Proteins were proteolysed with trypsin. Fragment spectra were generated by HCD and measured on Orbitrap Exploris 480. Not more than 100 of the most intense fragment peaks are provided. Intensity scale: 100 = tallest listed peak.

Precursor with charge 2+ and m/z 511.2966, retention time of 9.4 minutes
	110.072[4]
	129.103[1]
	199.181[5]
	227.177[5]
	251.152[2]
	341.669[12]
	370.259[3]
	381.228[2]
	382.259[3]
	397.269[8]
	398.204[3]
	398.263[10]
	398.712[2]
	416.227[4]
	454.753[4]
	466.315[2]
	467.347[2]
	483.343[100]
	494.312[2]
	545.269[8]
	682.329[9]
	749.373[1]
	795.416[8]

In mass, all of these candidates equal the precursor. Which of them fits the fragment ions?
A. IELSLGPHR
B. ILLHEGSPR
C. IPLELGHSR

B, peptide ILLHEGSPR. The counts of b and y ions that match are 1 for A, 7 for B and 1 for C.

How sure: very high
Identified fragments: 110.07 imm H | 199.18 a_2+ | 227.18 b_2+ | 341.67 y_6++ | 416.23 y_4+ | 454.75 y_8++ | 545.27 y_5+ | 682.33 y_6+ | 795.42 y_7+